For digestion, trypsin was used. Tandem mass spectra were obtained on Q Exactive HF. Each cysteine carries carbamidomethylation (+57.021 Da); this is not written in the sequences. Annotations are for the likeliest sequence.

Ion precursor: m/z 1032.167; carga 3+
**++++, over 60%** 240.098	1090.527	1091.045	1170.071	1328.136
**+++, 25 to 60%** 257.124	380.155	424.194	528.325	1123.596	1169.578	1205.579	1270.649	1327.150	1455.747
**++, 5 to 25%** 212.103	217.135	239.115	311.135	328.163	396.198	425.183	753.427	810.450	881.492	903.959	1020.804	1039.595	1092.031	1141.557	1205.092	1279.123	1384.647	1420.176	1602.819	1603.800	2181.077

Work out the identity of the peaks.
y4 = 528.325 | y6 +PQ = 753.427 | y7 +G = 810.450 | y8 +A = 881.492 | y11 +GGQ = 1123.596 | y12 +F = 1270.649 | y14 +GQ = 1455.747 | y15 +F = 1602.819 | y17^2 +GF = 903.959 | y20^2 +PFE = 1090.527 | y22^2 +GT = 1169.578 | y23^2 +A = 1205.092 | y25^2 +PF = 1327.150 | b2 +QQ = 257.124 | b3 +A = 328.163 | b2-H2O = 239.115 | b2-NH3 = 240.098 | b3-NH3 = 311.135 | b4-H2O = 424.194 | b4-NH3 = 425.183 | b11-H2O = 1141.557 | internal-NP = 212.103 | y22^2 iso1 = 1170.071

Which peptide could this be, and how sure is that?
QQANPFAGTPFEGFFGQFGGQAGPQPQKR - very strong

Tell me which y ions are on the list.
y4, y6, y7, y8, y11, y12, y14, y15, y17, y20, y22, y23 and y25.

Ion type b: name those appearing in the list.
b2 and b3.

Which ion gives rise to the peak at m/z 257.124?
m/z 257.124, ion b2, the first 2 residues (QQ), charge 1+.